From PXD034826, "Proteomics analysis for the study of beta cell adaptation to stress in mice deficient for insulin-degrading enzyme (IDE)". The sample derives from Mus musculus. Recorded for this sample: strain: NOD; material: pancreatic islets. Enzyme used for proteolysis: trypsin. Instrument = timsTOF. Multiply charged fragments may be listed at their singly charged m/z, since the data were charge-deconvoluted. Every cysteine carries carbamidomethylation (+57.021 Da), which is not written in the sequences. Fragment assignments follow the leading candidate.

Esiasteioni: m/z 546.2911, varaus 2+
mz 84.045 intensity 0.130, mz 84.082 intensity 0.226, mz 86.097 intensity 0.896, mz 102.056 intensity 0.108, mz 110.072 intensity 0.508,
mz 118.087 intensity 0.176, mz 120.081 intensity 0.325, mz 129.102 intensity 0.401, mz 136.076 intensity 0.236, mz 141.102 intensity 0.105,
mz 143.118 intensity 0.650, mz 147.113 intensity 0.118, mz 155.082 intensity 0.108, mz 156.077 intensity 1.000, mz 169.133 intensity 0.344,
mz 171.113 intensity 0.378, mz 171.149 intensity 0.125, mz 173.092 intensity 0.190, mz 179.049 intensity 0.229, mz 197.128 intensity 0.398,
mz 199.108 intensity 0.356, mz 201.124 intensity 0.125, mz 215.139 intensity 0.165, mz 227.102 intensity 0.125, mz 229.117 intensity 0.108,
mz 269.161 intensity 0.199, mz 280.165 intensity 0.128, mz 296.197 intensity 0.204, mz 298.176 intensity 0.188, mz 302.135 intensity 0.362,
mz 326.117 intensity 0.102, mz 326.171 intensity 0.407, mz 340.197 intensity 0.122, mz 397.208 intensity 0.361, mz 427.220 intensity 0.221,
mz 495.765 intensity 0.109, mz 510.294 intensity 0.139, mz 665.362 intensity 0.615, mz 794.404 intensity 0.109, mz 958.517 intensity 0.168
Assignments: none made
Candidates, best first: no peptide assigned
Precursor neutral mass: 1090.568 Da